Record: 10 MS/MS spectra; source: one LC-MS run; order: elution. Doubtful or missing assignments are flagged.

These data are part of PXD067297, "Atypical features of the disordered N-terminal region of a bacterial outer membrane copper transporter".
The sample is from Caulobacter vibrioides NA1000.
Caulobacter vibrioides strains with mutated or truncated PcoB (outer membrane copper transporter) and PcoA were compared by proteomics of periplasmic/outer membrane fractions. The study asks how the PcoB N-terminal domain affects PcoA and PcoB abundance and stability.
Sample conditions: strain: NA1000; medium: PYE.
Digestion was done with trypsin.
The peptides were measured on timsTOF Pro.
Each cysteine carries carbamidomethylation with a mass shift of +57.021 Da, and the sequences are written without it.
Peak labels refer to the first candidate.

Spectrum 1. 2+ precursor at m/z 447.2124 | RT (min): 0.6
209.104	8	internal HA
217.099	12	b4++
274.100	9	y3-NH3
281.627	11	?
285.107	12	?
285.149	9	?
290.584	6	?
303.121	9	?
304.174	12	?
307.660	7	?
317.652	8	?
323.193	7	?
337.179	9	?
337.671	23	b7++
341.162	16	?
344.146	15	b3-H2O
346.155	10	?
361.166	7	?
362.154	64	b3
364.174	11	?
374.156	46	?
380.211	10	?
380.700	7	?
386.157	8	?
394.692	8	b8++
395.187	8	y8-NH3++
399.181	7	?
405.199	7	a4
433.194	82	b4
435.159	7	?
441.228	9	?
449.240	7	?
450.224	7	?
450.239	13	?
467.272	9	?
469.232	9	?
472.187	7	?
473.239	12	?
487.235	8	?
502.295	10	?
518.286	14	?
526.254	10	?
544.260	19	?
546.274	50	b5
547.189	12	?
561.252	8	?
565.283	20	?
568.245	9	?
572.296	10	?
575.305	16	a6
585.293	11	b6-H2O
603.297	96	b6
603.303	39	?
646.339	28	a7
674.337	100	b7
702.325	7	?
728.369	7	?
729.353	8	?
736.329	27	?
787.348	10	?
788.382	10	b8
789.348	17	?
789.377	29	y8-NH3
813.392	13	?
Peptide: SHHALGANS, 0.95
Modified residues: none; Monoisotopic mass: 892.4151 Da; Intensity explained: 52%; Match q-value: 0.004; Species: Caulobacter vibrioides; Residues whose order the peaks leave open: S1-H3

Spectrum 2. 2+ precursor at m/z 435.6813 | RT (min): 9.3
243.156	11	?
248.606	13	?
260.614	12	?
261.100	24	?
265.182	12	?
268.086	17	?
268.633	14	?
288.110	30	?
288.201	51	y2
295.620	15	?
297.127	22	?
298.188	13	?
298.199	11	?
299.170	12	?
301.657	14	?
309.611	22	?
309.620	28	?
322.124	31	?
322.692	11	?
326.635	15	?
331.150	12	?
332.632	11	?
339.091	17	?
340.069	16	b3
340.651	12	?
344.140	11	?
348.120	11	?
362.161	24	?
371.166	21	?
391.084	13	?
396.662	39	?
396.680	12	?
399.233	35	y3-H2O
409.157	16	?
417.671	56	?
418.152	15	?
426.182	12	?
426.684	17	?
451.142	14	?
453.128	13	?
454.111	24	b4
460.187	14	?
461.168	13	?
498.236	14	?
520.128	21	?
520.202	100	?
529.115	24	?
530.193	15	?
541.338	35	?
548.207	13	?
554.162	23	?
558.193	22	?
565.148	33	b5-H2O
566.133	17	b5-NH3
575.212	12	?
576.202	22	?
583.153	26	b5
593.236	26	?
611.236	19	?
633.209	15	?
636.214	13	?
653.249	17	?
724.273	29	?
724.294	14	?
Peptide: EADNEIR plus an aluminium ion in place of three protons (+23.958 Da), site not determined, 0.80; alternatively something unlisted, 0.20

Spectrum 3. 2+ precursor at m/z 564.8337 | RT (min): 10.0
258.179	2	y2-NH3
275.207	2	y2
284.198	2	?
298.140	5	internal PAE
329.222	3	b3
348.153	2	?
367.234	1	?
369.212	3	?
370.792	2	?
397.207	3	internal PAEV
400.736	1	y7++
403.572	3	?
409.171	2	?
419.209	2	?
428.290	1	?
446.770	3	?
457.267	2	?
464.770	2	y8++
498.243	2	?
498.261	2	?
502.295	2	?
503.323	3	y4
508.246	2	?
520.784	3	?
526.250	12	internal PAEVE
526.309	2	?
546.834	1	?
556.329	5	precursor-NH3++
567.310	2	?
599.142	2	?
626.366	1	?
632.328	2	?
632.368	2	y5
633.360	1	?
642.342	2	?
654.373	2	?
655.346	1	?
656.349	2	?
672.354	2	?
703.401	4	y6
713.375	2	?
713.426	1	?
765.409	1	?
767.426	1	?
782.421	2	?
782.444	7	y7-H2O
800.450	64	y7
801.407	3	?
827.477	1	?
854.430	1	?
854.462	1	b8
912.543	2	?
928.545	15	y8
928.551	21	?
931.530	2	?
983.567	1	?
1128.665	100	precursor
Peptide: SLKPAEVEKK, 0.99
Modified residues: none; Monoisotopic mass: 1127.6550 Da; Intensity explained: 72%; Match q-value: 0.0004; Species: Caulobacter vibrioides; Residues whose order the peaks leave open: S1-L2, V7-E8

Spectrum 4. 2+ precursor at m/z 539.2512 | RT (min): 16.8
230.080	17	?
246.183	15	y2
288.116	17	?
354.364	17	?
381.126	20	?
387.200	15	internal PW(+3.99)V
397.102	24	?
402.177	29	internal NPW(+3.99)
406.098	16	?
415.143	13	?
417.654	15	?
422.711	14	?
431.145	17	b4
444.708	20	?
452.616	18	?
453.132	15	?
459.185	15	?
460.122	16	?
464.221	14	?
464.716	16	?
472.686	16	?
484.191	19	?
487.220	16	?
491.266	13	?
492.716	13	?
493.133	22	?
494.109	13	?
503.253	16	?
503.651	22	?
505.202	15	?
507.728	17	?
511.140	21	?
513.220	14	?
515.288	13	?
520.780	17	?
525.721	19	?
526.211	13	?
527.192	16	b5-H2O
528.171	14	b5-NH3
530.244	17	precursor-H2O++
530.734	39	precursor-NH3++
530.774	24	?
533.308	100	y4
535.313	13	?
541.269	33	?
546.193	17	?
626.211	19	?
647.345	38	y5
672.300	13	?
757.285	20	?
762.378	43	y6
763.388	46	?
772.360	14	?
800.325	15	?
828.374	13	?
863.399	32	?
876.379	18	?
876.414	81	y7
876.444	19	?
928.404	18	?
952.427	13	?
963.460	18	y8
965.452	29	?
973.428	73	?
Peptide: NSNDNPW(+3.99)VK, 0.85; alternatively something unlisted, 0.15
Modified residues: oxidation to kynurenine on W7; Monoisotopic mass: 1076.4887 Da; Intensity explained: 31%; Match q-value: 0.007; Species: Caulobacter vibrioides; Residues whose order the peaks leave open: P6-W7, V8-K9

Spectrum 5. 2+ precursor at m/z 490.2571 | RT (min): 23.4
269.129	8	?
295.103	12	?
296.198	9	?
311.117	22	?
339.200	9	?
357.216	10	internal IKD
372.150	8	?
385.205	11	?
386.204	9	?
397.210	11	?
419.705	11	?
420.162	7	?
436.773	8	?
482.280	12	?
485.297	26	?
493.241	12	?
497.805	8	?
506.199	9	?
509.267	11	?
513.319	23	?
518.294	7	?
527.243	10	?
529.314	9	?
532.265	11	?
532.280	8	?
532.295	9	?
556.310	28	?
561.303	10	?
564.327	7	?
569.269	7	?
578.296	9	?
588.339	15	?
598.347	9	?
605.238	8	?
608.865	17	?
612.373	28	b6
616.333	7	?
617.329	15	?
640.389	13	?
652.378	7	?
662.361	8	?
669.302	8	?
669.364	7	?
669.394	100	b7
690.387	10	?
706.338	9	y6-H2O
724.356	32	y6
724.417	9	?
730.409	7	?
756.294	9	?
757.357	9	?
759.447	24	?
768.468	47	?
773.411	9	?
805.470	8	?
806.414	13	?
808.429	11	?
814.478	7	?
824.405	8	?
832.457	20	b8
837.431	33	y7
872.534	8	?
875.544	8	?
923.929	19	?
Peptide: AAIKDIGYE, 0.99
Modified residues: none; Monoisotopic mass: 978.5022 Da; Intensity explained: 26%; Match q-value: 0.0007; Species: Caulobacter vibrioides; Residues whose order the peaks leave open: K4-I6

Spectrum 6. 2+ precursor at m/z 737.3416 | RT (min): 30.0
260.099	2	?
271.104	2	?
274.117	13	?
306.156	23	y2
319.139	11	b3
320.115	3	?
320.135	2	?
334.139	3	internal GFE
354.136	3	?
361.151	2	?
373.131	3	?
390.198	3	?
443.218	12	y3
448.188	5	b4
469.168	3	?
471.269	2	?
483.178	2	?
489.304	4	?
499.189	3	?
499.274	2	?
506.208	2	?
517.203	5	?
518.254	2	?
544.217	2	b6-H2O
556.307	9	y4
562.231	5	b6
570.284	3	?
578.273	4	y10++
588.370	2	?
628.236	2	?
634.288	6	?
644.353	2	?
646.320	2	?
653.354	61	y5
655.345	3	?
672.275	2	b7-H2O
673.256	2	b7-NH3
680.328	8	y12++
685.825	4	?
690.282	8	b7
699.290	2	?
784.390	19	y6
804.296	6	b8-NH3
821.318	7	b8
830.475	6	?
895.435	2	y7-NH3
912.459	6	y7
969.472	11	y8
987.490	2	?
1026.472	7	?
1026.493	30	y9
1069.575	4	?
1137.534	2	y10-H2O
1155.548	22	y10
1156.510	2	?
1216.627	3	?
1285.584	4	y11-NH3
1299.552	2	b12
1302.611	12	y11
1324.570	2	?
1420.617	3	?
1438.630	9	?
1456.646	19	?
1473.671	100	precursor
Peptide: NGFEGGQMPLHMR, 0.99
Modified residues: none; Monoisotopic mass: 1472.6653 Da; Intensity explained: 73%; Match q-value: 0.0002; Species: Caulobacter vibrioides; Residues whose order the peaks leave open: none

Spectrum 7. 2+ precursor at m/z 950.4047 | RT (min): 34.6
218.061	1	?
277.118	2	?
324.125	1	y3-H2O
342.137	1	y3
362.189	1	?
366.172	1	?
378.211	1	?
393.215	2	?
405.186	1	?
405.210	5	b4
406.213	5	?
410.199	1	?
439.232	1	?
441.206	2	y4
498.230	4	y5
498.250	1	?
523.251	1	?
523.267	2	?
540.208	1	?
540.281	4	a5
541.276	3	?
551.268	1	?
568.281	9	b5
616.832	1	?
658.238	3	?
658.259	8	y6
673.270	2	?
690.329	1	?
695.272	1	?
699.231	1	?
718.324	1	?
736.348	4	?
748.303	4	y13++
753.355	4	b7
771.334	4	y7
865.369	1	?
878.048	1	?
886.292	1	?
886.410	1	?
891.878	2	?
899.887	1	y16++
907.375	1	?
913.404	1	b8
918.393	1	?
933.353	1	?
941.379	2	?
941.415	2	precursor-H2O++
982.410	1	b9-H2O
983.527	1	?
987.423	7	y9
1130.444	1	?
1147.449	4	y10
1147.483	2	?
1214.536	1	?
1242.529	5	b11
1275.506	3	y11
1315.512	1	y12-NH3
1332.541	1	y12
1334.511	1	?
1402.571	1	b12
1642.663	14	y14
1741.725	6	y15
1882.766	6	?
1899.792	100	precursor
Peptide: TGVFYGQCSELCGVDHA, 0.99
Modified residues: only the fixed ones; Monoisotopic mass: 1898.7927 Da; Intensity explained: 74%; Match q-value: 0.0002; Species: Caulobacter vibrioides; Residues whose order the peaks leave open: S9-E10, D15-A17

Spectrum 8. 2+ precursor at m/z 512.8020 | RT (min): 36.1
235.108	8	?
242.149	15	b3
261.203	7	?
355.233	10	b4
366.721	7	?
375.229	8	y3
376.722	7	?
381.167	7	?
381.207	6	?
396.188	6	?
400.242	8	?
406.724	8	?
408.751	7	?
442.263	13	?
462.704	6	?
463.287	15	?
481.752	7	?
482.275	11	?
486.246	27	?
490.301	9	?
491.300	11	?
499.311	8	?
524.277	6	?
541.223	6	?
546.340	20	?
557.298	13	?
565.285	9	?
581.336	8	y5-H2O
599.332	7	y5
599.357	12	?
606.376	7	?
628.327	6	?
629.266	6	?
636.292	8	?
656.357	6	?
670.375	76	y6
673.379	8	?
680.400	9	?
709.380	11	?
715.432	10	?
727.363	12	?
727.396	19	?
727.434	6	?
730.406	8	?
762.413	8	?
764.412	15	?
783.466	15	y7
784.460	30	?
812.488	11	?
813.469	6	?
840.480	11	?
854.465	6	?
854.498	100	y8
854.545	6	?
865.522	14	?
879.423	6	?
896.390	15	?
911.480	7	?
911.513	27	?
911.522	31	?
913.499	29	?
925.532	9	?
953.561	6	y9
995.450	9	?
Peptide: AVAIAIE(-18.01)DIK, 0.60; alternatively AVAIAIED(-18.01)IK, 0.25
Localization is not certain.
Species: Caulobacter vibrioides

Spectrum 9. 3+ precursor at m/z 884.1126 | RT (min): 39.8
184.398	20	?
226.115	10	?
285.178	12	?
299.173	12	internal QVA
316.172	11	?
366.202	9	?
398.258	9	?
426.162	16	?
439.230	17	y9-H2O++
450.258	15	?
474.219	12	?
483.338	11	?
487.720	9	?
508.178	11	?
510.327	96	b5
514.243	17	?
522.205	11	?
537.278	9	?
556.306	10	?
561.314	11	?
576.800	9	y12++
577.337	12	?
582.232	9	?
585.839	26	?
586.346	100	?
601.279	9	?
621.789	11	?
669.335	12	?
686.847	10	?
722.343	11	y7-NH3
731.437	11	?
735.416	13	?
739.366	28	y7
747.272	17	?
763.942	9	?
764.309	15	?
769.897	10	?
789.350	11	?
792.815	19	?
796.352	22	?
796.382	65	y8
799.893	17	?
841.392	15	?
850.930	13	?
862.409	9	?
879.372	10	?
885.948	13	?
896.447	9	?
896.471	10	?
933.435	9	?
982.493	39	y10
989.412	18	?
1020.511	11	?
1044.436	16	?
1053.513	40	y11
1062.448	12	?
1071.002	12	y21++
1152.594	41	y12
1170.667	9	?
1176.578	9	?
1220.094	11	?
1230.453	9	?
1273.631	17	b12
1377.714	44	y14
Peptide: VLSPIPGCTYANPQVASVGYTEAGAK, 0.90
Modified residues: only the fixed ones; Monoisotopic mass: 2649.3109 Da; Intensity explained: 37%; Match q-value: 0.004; Species: Caulobacter vibrioides; Residues whose order the peaks leave open: V1-I5, P6-N12, P13-Q14, S17-V18, Y20-K26

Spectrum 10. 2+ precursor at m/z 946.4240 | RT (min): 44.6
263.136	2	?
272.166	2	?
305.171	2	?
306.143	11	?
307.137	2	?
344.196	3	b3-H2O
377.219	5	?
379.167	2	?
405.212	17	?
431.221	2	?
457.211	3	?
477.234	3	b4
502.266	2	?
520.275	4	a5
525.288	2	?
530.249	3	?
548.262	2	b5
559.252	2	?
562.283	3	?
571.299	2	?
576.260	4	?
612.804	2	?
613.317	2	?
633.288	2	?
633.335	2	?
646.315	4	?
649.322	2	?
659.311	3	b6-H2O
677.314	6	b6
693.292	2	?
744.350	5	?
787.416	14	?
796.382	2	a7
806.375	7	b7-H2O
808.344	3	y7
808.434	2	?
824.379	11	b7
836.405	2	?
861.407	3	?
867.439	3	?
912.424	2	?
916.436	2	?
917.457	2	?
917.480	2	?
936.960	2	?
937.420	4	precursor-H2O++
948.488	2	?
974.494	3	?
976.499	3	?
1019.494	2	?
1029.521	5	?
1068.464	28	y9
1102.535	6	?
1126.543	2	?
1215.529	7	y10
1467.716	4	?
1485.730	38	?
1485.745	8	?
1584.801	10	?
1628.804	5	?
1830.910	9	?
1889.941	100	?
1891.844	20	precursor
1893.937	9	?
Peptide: FTLDAEFPYCDVETGK, 0.90
Modified residues: only the fixed ones; Monoisotopic mass: 1890.8346 Da; Intensity explained: 24%; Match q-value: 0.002; Species: Caulobacter vibrioides; Residues whose order the peaks leave open: F1-D4, P8-Y9, C10-K16